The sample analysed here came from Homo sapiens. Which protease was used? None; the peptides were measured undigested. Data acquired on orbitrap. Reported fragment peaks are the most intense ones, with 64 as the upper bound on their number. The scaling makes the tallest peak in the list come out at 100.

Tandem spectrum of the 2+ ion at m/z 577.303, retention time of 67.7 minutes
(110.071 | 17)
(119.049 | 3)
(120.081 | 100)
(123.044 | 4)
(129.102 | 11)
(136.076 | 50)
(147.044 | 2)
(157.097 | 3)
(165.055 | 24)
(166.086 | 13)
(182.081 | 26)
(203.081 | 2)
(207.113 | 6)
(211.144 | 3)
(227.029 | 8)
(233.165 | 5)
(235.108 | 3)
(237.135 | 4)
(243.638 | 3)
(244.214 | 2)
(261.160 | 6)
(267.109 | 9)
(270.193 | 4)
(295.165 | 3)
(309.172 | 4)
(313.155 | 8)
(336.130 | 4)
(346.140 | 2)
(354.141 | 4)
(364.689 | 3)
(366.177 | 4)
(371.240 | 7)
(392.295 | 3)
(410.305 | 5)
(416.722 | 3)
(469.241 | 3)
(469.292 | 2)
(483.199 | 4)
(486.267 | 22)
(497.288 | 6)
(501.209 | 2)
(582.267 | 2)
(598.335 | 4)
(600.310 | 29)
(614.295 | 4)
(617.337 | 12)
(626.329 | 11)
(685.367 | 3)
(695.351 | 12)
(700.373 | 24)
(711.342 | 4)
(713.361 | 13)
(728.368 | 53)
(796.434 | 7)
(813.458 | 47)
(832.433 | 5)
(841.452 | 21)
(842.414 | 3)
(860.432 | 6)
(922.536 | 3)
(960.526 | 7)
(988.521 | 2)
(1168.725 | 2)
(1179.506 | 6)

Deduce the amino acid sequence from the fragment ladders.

Given a precursor m/z of 577.303 and a charge of 2+, the neutral mass equals 1152.591 Da.

Reading the b ions from the N-terminus, with a proton (1.007) as the start:
b? 371.240: +370.233 = an open gap
b? 486.267: +115.027 = D
b? 600.310: +114.043 = N
b? 728.368: +128.058 = Q
b? 841.452: +113.084 = L/I
b? 988.521: +147.069 = F
Subtracting water and the last b ion from MH+: 147.07 = F

What the steps support is {370.233}DNQLFF; they leave the rest open. Any L could be I.

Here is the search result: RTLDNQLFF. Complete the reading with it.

370.233 Da is RTL, whose residues add up to 370.233.
Calculated mass 1152.593 Da; observed 1152.591 Da.

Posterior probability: 0.99
Peak assignments:
- 166.086: y1 +F
- 313.155: y2 +F
- 371.240: b3 +RTL
- 486.267: b4 +D
- 243.638: b4^2
- 600.310: b5 +N
- 728.368: b6 +Q
- 364.689: b6^2
- 841.452: b7 +L
- 988.521: b8 +F
- 469.241: b4-NH3
- 711.342: b6-NH3
- 700.373: a6
- 813.458: a7
- 960.526: a8
- 120.081: F immonium